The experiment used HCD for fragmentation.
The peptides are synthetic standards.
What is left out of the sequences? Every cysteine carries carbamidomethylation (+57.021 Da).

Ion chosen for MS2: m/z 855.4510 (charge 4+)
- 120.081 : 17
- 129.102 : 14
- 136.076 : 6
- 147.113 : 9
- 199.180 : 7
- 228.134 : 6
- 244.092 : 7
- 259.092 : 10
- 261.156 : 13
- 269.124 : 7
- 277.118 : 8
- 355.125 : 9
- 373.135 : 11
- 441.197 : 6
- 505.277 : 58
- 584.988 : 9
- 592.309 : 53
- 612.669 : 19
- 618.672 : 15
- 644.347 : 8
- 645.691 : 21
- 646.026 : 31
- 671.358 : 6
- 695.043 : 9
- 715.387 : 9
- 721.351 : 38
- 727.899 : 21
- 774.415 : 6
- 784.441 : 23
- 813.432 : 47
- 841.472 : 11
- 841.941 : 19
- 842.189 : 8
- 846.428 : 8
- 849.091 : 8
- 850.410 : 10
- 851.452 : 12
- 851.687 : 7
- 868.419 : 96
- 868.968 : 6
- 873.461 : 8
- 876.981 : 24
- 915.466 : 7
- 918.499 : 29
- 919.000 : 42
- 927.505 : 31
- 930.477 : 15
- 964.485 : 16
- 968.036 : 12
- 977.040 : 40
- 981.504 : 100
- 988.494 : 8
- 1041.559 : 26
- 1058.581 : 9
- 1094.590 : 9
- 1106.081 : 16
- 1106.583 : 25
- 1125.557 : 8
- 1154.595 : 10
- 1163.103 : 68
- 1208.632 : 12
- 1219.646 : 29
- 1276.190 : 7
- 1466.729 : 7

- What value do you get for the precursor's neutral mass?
  Computed: 3417.775 Da. Method: (m/z − 1.00728) × 4.

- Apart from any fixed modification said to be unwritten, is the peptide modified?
  No, none.

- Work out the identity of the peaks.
  147.113: y1+, 261.156: y2+, 505.277: y4+, 592.309: y5+, 721.351: y6+, 868.419: y7+, 981.504: y8+, 1094.590: y9+, 1208.632: y10+, 1466.729: y12+, 644.347: b6+, 715.387: b7+, 930.477: b9+, 1058.581: b10+, 671.358: b12++, 727.899: b13++, 784.441: b14++, 876.981: b16++, 584.988: b16+++, 927.505: b17++, 618.672: b17+++, 977.040: b18++, 1041.559: b19++, 1106.081: b20++, 1163.103: b21++, 1219.646: b22++, 813.432: b22+++, 1276.190: b23++, 129.102: y1-H2O+, 850.410: y7-H2O+, 964.485: y8-NH3+, 918.499: b17-H2O++, 919.000: b17-NH3++, 968.036: b18-H2O++, 1154.595: b21-NH3++, 228.134: internal-LN, 244.092: internal-EN, 259.092: internal-EE, 277.118: internal-FE, 355.125: internal-EEN-H2O, 373.135: internal-EEN, 120.081: immonium F, 136.076: immonium Y, 1106.583: b20++ iso1

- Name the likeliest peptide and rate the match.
  RGPVAYASQKPWLLNATVEENIIFESPFNK, probability 99%

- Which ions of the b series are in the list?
  b6, b7, b9, b10, b12, b13, b14, b16, b17, b18, b19, b20, b21, b22 and b23.